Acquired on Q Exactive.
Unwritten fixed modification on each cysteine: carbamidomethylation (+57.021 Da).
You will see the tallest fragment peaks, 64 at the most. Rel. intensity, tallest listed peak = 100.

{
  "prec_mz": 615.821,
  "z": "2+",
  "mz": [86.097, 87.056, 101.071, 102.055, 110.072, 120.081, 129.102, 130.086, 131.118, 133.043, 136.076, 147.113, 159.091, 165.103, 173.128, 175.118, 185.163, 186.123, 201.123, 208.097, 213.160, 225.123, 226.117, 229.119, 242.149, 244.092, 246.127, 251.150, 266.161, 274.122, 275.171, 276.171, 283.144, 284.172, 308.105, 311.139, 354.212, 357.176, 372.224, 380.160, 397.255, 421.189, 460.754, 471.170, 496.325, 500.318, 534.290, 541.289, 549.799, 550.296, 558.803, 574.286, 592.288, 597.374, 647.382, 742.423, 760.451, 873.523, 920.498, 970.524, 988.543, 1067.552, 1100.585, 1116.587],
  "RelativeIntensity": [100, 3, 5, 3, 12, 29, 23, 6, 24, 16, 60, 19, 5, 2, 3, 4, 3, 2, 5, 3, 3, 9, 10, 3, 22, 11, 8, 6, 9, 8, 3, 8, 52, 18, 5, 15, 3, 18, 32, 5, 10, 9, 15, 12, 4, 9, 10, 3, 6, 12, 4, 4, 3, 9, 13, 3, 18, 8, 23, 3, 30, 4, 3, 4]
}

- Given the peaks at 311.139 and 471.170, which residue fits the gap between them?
  A residue mass of 160.031, that of cysteine (C) with carbamidomethylation, matches the observed gap of 160.031.

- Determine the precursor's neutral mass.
  That works out to 1229.627 Da: (m/z − 1.00728) × 2.

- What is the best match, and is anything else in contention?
  YFCLFKPQK, 0.99

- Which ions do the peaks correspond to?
  86.097: imm(L/I); 136.076: imm(Y); 283.144: a2; 372.224: y3; 120.081: imm(F); 920.498: y7; 129.102: y1-H2O; 242.149: y4-NH3^2; 147.113: y1; 133.043: imm(C(cam)); 460.754: y7^2; 311.139: b2; 647.382: y5; 471.170: b3; 534.290: y8^2; 226.117: PQ internal; 500.318: y4; 421.189: FCL internal; 274.122: CL internal; 276.171: FK internal; 246.127: CL-CO internal; 130.086: y1-NH3; 308.105: FC internal; 101.071: imm(Q); 275.171: y2; 354.212: y3-H2O